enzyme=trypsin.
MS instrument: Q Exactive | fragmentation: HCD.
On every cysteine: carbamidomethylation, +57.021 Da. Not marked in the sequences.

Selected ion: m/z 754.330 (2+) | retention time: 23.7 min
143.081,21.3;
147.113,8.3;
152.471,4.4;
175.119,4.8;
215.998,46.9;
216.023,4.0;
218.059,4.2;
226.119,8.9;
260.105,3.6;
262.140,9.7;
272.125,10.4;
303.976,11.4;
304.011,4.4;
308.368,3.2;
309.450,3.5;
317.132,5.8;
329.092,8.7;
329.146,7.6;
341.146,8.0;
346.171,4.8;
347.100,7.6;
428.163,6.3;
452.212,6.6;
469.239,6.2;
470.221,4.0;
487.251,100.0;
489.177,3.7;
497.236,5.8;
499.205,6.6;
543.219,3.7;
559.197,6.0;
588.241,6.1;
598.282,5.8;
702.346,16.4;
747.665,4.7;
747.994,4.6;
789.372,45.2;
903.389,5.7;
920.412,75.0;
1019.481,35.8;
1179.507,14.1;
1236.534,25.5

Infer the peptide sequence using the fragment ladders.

Converting the precursor at m/z 754.330 (2+) to neutral mass gives 1506.645 Da.

y series | from C-terminus | start H2O + H+ (19.018):
y1 147.113: +128.095 = K
y2 262.140: +115.027 = D
y4 487.251: +225.111 = a mass that would fit P + Q
y6 702.346: +215.095 = a mass that would fit N + T, or Q + S
y7 789.372: +87.026 = S
y8 920.412: +131.040 = M
y9 1019.481: +99.069 = V
y10 1179.507: +160.026 = C(+57.02)
y11 1236.534: +57.027 = G
Difference between MH+ and the last y ion: 271.12 = a mass that would fit D + R

We read the b series from the N-terminus, starting from a proton (1.007):
b2 143.081: +142.074 = perhaps A + A
b3 272.125: +129.044 = E
b4 329.146: +57.021 = G
b5 489.177: +160.031 = C(+57.02)
b6 588.241: +99.064 = V

These steps get as far as [gap 142.074]EGCVMS[gap 215.095][gap 225.111]DK, leaving the gaps open.

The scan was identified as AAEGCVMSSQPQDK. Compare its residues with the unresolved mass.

AA weighs 142.074, for the gap of 142.074.
SQ weighs 215.091, for the gap of 215.095.
PQ weighs 225.111, for the gap of 225.111.
Peptide mass: 1506.644 Da (calculated).

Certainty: confident, 99%
Labelled peaks: 143.081 is b2, 147.113 is y1, 218.059 is internal-GC, 226.119 is internal-QP, 260.105 is internal-CV, 262.140 is y2, 272.125 is b3, 329.092 is internal-EGC-H2O, 329.146 is b4, 341.146 is internal-PQD, 347.100 is internal-EGC, 469.239 is y4-H2O, 470.221 is y4-NH3, 487.251 is y4, 489.177 is b5, 588.241 is b6, 598.282 is y5-NH3, 702.346 is y6, 789.372 is y7, 903.389 is y8-NH3, 920.412 is y8, 1019.481 is y9, 1179.507 is y10, 1236.534 is y11